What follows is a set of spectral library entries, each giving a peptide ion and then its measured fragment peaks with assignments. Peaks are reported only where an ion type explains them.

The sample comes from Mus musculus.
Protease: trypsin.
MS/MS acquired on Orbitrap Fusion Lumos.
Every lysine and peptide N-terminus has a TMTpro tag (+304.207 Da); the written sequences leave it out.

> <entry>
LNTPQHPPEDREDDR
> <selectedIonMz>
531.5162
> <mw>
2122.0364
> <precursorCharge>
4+
m/z | norm. int. | Annotation
----- | ----- | -----
110.071 | 56 | Imm-H
158.092 | 5 | y1-NH3
175.119 | 45 | y1
226.118 | 15 | PQ internal
235.119 | 6 | HP internal
290.146 | 69 | y2
305.214 | 23 | intact tag
345.662 | 11 | y5++
390.302 | 4 | a1
418.298 | 31 | b1
439.182 | 6 | PPED internal
497.557 | 5 | y12+++
498.284 | 4 | b6++
605.393 | 11 | a3
615.377 | 11 | b3-H2O
633.388 | 51 | b3
697.307 | 5 | y11++
805.342 | 17 | y6
830.507 | 9 | a5
858.497 | 36 | b5
1014.407 | 6 | y8-NH3
1031.433 | 19 | y8
1110.477 | 15 | y9-H2O
1128.490 | 100 | y9
1265.549 | 22 | y10
1376.582 | 9 | y11-NH3
1490.661 | 18 | y12
Estimated probability: 99%

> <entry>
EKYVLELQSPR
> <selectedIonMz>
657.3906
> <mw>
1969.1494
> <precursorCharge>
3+
m/z | norm. int. | Annotation
----- | ----- | -----
136.075 | 18 | Imm-Y
175.119 | 63 | y1
255.144 | 71 | y2-NH3
272.171 | 48 | y2
305.214 | 44 | intact tag
342.177 | 23 | y3-NH3
359.202 | 24 | y3
433.782 | 20 | b2++
434.258 | 37 | b1
487.261 | 26 | y4
515.316 | 45 | b3++
600.346 | 87 | y5
729.389 | 28 | y6
806.482 | 24 | b8++
842.469 | 64 | y7
941.542 | 43 | y8
1104.599 | 48 | y9
1128.689 | 62 | b4
1241.776 | 39 | b5
1370.815 | 100 | b6
1483.899 | 54 | b7
1536.906 | 17 | y10
Estimated probability: 99%